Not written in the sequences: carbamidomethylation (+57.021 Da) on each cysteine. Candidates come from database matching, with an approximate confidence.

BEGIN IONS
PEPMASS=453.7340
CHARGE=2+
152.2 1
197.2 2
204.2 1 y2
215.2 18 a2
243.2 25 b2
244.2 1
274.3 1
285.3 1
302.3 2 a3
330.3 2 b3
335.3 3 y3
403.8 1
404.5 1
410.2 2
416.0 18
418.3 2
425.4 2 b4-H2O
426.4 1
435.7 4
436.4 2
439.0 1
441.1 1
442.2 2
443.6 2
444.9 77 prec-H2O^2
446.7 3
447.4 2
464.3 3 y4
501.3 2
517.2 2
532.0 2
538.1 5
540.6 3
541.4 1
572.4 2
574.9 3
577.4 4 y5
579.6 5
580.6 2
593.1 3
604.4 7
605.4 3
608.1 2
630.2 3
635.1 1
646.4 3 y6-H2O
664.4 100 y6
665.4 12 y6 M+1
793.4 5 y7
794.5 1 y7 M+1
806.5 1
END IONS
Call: LESLEMGK
Confidence: very strong
Modifications: none
Molecular formula: C38H67N9O14S
Calculated monoisotopic mass: 905.4528 Da
Precursor mass error: +0.7 ppm
Matched intensity: 73%
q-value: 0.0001

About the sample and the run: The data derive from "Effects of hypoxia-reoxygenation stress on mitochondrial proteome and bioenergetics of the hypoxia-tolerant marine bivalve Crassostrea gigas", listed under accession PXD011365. The biological source of the sample is Magallana gigas. Sample conditions: material: gill mitochondria; extract: phosphoprotein-enriched mitochondrial proteins. Protease: trypsin. Fragment masses are of low resolution, good to about 0.5 m/z.